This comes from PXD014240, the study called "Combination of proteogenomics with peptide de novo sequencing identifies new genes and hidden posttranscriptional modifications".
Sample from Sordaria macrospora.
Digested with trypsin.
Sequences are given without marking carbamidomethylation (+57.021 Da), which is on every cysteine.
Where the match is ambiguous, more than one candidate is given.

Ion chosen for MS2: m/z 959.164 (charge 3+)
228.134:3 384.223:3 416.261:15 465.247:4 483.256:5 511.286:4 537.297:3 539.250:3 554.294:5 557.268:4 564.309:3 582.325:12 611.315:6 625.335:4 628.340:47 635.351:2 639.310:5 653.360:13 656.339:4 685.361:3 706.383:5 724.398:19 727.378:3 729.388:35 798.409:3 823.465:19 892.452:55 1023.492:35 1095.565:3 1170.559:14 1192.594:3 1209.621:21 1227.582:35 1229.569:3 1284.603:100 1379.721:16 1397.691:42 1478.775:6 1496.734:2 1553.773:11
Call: VSGGPLAAAVSNAGGLGVIGGFMYTPDQLR (prob. 99%)
Calculated monoisotopic mass: 2874.4698 Da | Explained intensity: 89% | Backbone bonds with an ion: 17 of 29 | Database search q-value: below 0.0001 | Measured neutral mass: 2874.470 Da
Peaks accounted for:
- 228.134: internal-GGL
- 416.261: y(3)
- 511.286: b(6)
- 564.309: b(7)-H2O
- 582.325: b(7)
- 611.315: y(5)-NH3
- 628.340: y(5)
- 635.351: b(8)-H2O
- 653.360: b(8)
- 706.383: b(9)-H2O
- 724.398: b(9)
- 729.388: y(6)
- 823.465: b(10)
- 892.452: y(7)
- 1023.492: y(8)
- 1170.559: y(9)
- 1192.594: b(15)-NH3
- 1209.621: b(15)
- 1227.582: y(10)
- 1284.603: y(11)
- 1379.721: b(17)
- 1397.691: y(12)
- 1553.773: y(14)